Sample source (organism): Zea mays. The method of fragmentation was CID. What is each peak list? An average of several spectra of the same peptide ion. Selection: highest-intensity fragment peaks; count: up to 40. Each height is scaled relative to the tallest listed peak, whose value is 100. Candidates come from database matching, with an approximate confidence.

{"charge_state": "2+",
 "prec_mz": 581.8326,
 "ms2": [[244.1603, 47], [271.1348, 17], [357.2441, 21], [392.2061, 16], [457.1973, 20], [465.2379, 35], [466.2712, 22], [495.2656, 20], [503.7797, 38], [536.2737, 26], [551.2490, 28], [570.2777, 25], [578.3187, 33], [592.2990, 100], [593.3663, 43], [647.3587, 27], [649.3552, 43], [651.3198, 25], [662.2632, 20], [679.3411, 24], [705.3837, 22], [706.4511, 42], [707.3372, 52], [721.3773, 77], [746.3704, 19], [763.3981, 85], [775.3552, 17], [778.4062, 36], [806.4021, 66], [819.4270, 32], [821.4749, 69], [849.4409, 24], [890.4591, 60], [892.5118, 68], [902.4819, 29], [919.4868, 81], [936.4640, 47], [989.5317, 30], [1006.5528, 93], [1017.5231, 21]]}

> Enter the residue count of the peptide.
Its length is 11 residues.

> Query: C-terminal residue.
Lysine [K].

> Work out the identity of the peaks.
244.1603 [y_2 +PK]; 357.2441 [y_3 +I]; 593.3663 [y_5 +HV]; 706.4511 [y_6 +I]; 821.4749 [y_7 +D]; 892.5118 [y_8 +A]; 1006.5528 [y_9 +N]; 503.7797 [y_9++]; 271.1348 [b_3 +GVN]; 457.1973 [b_5 +AD]; 570.2777 [b_6 +I]; 707.3372 [b_7 +H]; 806.4021 [b_8 +V]; 919.4868 [b_9 +I]; 989.5317 [y_9-NH3]; 495.2656 [y_9-NH3++]; 679.3411 [a_7]; 778.4062 [a_8]; 465.2379 [internal DIHV]

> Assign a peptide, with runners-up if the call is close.
1. GVNADIHVIPK (confidence 99%)

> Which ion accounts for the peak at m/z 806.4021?
The peak at m/z 806.4021 is assigned to b_8, which represents the first 8 residues (GVNADIHV), charge 1+.